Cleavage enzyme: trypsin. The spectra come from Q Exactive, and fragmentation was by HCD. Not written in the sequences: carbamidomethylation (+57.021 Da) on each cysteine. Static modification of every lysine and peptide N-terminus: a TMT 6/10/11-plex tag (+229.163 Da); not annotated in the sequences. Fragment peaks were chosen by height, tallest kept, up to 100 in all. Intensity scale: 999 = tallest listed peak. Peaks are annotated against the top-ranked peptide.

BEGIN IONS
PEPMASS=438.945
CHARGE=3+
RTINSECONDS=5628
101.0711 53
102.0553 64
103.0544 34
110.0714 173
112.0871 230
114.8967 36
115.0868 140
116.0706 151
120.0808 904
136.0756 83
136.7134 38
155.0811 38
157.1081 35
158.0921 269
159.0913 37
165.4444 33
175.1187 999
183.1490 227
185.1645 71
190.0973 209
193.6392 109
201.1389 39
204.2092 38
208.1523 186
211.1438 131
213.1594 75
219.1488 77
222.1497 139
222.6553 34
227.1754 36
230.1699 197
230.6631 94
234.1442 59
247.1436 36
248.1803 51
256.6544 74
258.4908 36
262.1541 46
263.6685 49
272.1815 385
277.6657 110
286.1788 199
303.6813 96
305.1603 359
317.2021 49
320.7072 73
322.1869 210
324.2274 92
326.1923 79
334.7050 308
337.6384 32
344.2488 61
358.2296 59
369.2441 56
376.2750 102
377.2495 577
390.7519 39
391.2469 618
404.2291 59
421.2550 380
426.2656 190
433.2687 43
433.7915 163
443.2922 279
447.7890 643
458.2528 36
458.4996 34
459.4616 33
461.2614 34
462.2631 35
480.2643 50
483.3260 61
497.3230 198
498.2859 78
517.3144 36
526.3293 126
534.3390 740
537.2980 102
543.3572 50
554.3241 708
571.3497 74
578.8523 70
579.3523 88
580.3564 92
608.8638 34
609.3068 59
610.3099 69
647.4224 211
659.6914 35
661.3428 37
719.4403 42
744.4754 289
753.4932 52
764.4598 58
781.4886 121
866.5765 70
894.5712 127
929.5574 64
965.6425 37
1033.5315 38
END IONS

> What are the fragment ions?
y1 +R = 175.12, y2 +F = 322.19, y3 +V = 421.26, y4 +L = 534.34, y5 +L = 647.42, y6 +P = 744.48, y8 +GQ = 929.56, b1^2+ +R = 193.64, b2 +G = 443.29, b2^2+ = 222.15, b3 +Q = 571.35, b3^2+ = 286.18, b4^2+ +P = 334.71, b5 +L = 781.49, b5^2+ = 391.25, b6 +L = 894.57, b6^2+ = 447.79, b7^2+ +V = 497.32, y1-18 = 157.11, y1-17 = 158.09, y2-17 = 305.16, y3-17 = 404.23, y4-17 = 517.31, b2-17 = 426.27, b3-17 = 554.32, b3-17^2+ = 277.67, b4-17^2+ = 326.19, b5-17 = 764.46, a3 = 543.36, a5 = 753.49, a6 = 866.58, prec-17^3+ = 433.27, int(PL-28) = 183.15, int(LV-28) = 185.16, int(PL) = 211.14, int(LV) = 213.16, int(VF-28) = 219.15, int(LL) = 227.18, int(VF) = 247.14, int(PLL) = 324.23, imm Q = 101.07, imm R-17 = 112.09, imm F = 120.08, intact tag = 230.17

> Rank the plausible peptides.
RGQPLLVFR (prob. 99%)

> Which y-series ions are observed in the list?
y1, y2, y3, y4, y5, y6 and y8.

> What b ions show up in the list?
b1, b2, b3, b4, b5, b6 and b7.

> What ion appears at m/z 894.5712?
m/z: 894.5712 | Ion: b6 | Description: the first 6 residues (RGQPLL), charge 1+

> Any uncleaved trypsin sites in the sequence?
The number of missed sites is 1: after R1.